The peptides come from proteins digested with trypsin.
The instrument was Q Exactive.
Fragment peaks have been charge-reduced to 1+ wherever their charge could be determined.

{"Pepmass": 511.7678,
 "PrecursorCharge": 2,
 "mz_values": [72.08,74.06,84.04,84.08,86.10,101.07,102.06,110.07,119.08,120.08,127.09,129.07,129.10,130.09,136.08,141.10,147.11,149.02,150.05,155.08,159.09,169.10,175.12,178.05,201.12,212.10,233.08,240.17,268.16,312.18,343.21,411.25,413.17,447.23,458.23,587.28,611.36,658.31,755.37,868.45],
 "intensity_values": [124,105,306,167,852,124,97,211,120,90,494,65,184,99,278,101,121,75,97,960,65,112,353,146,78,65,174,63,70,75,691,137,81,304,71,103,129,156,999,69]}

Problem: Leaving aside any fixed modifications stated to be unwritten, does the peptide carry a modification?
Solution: No, there is none to report.

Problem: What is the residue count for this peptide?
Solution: The peptide is 10 residues long.

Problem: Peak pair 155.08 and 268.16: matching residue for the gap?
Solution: Difference 113.08, in line with leucine or isoleucine (L/I) (residue mass 113.08).

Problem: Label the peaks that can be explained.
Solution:
y1 +R: 175.12
y3 +PA: 343.21
y4 +D: 458.23
y5 +E: 587.28
y6 +A: 658.31
y7 +P: 755.37
y8 +L: 868.45
b2 +GP: 155.08
b3 +L: 268.16
a2: 127.09
a3: 240.17
internal PA-CO: 141.10
internal PA: 169.10
internal PAED: 413.17
E-H2O immonium: 84.04
L/I immonium: 86.10
E immonium: 102.06

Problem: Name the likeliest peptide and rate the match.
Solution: GPLPAEDPAR - very strong

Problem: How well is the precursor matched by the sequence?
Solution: Taking 511.7669 as the calculated m/z, the error equals +1.7 ppm.